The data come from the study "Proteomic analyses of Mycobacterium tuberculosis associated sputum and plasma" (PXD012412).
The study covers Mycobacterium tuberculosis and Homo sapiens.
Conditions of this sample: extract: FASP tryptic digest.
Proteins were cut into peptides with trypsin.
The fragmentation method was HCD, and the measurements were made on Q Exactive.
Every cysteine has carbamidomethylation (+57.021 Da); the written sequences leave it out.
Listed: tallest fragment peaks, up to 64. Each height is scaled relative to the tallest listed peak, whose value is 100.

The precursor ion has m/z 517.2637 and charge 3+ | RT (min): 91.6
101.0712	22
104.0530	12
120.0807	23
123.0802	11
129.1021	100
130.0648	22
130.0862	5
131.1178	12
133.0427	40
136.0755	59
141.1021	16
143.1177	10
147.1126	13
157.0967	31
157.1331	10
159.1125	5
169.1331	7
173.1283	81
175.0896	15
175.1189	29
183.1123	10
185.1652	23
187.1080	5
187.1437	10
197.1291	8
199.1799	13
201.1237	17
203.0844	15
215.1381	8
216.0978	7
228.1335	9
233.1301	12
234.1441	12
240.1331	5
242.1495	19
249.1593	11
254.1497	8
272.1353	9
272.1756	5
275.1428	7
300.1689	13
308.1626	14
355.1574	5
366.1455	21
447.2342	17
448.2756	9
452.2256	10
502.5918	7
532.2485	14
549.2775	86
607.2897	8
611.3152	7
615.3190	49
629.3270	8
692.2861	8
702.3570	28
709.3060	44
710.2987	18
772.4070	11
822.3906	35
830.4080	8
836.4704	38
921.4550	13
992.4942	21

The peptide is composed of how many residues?
14 residues in total.

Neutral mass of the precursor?
That works out to 1548.769 Da: (m/z − 1.00728) × 3.

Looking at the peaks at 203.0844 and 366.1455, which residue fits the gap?
The residue mass of tyrosine (Y) is 163.0633, which matches the gap of 163.0611.

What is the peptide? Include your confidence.
MAYLQIQSPAGQSR, probability 99%

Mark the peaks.
101.0712 imm(Q); 104.0530 imm(M); 136.0755 imm(Y); 175.0896 a(2); 175.1189 y(1); 203.0844 b(2); 308.1626 y(6)²⁺; 366.1455 b(3); 447.2342 y(4); 607.2897 b(5); 615.3190 y(6); 702.3570 y(7); 830.4080 y(8)

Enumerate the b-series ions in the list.
b2, b3 and b5.

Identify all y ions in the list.
y1, y4, y6, y7 and y8.